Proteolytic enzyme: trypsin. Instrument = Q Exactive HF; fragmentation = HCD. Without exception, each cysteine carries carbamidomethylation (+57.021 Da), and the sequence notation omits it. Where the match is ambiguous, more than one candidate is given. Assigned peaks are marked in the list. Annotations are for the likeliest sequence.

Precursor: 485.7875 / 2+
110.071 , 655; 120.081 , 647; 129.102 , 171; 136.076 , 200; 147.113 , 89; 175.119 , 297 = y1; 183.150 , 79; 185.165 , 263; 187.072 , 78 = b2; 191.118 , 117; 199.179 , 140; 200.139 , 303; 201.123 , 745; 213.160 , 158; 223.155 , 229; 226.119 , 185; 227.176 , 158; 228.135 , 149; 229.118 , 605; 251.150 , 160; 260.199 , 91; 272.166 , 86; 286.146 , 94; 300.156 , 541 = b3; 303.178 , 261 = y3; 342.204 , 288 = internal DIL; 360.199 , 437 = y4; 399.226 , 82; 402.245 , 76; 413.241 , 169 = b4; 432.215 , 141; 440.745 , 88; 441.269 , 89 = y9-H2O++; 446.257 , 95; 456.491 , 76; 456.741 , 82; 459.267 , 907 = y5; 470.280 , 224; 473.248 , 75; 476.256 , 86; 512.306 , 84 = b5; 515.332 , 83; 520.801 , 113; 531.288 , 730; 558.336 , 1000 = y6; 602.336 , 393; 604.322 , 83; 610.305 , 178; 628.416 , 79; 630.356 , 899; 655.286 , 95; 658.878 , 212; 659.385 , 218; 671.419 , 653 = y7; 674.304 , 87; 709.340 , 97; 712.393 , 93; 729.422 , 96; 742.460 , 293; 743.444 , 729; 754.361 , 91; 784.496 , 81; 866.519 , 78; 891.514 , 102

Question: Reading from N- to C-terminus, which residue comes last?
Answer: Arginine, i.e. R.

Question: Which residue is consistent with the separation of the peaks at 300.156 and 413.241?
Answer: Peak-to-peak difference 113.085; matches leucine or isoleucine (L/I), residue mass 113.084.

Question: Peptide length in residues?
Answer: Its length is 10 residues.

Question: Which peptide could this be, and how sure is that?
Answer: ADILVVGAGR
Confidence: firm
Likely interfering peptide: NINLIVQR (2+, m/z 485.30): 228.135 b2; 402.245 y3; 515.332 y4; 628.416 y5; 742.460 y6